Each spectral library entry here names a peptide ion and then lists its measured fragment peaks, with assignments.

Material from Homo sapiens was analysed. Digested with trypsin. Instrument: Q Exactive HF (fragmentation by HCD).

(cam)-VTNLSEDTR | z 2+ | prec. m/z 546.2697
84.045 7 Imm-E-H2O
84.081 23
86.092 1
86.097 29 Imm-L/I
87.056 1 Imm-N
91.906 1
101.071 6
102.056 1 Imm-E
110.072 2
112.087 1 Imm-R-NH3
120.081 8
129.102 100 a1
130.086 1
136.076 2
143.118 6
147.113 2
155.117 2
157.134 1
158.092 3 y1-NH3
169.134 1
171.113 1
173.128 1
175.119 10 y1
185.129 11
186.087 6
199.072 1
200.140 1
212.140 5
213.123 12
215.138 1
216.099 2 int TN
230.150 9 a2
232.142 1
240.134 4 b2-H2O
258.145 6 b2
272.168 3
276.167 36 y2
309.153 1
312.164 1
327.164 1
342.196 1
354.177 5 b3-H2O
400.232 3
446.276 1
485.268 1 b4
493.757 1
515.260 1
520.237 2 y4
527.758 1
543.325 2
584.298 2
606.316 6
607.263 11 y5
608.274 4
634.826 5
647.836 2
656.840 10
657.341 10
687.304 3
701.393 1
720.352 7 y6
758.339 4
817.359 2
834.394 21 y7
836.397 1
917.429 1 b8
918.422 2 y8-NH3
935.442 16 y8
Estimated confidence: 0.85

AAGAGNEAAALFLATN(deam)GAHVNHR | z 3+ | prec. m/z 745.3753
155.081 4
159.091 15
169.097 3
172.072 9 int GN
175.071 3
175.119 20 y1
185.128 3 int AL
200.103 29 b3
202.082 3
203.065 4
214.118 5 int VN
226.118 3
227.102 3
233.164 5 int LF-CO
242.186 4
243.109 4 int AGN
243.145 9 a4
244.093 3 int NE
244.166 5
255.145 4
256.166 3 int AAL
257.126 4 int AGAG
259.103 4
261.158 5 int LF
271.140 4 b4
272.172 12
283.141 3
300.132 3 int GAGN
327.201 3 int AAAL
332.106 3
332.196 9 int ALF
354.140 3
355.125 3
381.146 4
395.705 11 y7^2
397.183 4
425.177 5 b6-NH3
426.169 4
426.222 16 y3
474.270 3
482.198 3
483.187 3
497.200 3
499.297 29
503.746 4 y9^2
504.245 5 y9^2 M+1
516.319 3
525.287 13 y4
536.210 4
539.267 8 y10^2
551.207 5
554.220 9 b7-NH3
568.236 3
571.245 4 b7
595.803 17 y11^2
610.287 9
614.328 16
625.254 5 b8-NH3
662.246 4
662.349 11 y5
669.340 12 y12^2
674.328 3
679.270 3
681.847 4
682.346 4
693.362 10
711.377 100
723.888 3
726.377 10
733.390 4 y6
734.380 4
736.901 11
752.387 4 y14-H2O^2
755.373 4
761.409 5 y14^2
762.305 4
766.346 5 b10-H2O
773.386 4 y7-NH3
778.333 4
790.408 52 y7
792.393 5
796.920 9 y15^2
810.444 5
811.451 9
832.432 11 y16^2
897.459 11 b11
905.435 40 y8
921.479 5
938.505 12
982.473 4 y19^2
1006.480 36 y9
1047.516 8
1059.507 9 y10-H2O
1077.523 44 y10
1085.582 4
1086.568 4
1190.603 27 y11
1219.555 10
1337.678 24 y12
1451.752 8
Estimated confidence: 0.99